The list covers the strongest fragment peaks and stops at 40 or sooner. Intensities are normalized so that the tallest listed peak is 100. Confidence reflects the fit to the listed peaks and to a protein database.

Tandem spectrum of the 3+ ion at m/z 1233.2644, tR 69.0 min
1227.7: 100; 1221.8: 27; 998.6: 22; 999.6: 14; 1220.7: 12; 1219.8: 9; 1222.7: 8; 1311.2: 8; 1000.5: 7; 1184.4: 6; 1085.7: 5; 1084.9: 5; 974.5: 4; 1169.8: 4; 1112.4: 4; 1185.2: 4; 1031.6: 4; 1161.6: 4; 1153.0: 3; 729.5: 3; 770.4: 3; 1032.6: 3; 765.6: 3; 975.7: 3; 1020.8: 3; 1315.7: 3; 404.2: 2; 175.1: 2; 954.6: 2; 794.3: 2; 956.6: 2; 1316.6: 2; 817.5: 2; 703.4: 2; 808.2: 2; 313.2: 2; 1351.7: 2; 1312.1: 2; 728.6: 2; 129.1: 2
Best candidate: QLSDIEERHNHDLSSYQDTIQQLENELRGTK via the M+1 peak (40%) / QLSDIEERHNHDLSSYQ(deam)DTIQQLENELRGTK (20%) / QLSDIEERHNHDLSSYQDTIQ(deam)QLENELRGTK (5%) / QLSDIEERHNHDLSSYQDTIQQ(deam)LENELRGTK (5%)
Measured neutral mass: 3696.771 Da (M+1 peak)
Fragment assignments (first sequence): 703.4 [y6], 817.5 [y7], 1315.7 [y11], 765.6 [y13^2+], 1112.4 [y19^2+], 794.3 [b13^2+], 129.1 [y1-H2O], 998.6 [y25-H2O^3+], 1316.6 [y11 isotope]

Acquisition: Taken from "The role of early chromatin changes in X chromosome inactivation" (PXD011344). Sample from Mus musculus. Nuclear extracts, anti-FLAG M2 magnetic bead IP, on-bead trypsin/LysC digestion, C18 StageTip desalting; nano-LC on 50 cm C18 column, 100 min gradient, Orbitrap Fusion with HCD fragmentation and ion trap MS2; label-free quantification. Digestion: trypsin. Measured on Orbitrap Fusion (HCD). The fragment scans are low resolution (about ±0.5 m/z).